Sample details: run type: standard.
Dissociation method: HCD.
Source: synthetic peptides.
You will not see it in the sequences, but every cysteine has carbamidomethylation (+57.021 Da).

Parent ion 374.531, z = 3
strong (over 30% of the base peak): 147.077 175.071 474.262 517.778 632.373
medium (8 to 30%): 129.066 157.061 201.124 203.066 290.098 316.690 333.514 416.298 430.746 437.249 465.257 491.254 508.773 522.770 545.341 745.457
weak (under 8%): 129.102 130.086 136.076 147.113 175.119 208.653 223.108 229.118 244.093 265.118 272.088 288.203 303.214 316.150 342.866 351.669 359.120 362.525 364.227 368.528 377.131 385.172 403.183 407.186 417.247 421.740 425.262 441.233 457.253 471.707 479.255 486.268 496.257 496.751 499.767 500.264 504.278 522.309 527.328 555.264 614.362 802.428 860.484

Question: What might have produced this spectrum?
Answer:
#1 SSSDLSEIRK (0.99)

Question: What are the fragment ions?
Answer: 129.102 y1-H2O, 130.086 y1-NH3, 147.077 a2, 147.113 y1, 157.061 b2-H2O, 175.071 b2, 201.124 int LS, 203.066 int SD, 208.653 y3++, 229.118 int DL, 244.093 b3-H2O, 272.088 int SSD-H2O, 290.098 int SSD, 303.214 y2, 316.150 int SDL, 316.690 y5++, 359.120 b4-H2O, 364.227 y6-H2O++, 368.528 precursor-H2O+++, 377.131 b4, 403.183 int SSDL, 416.298 y3, 421.740 y7-H2O++, 430.746 y7++, 465.257 y8-H2O++, 474.262 y8++, 486.268 int SEIR, 508.773 y9-H2O++, 517.778 y9++, 527.328 y4-H2O, 545.341 y4, 614.362 y5-H2O, 632.373 y5, 745.457 y6, 860.484 y7

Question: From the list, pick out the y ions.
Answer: y1, y2, y3, y4, y5, y6, y7, y8 and y9.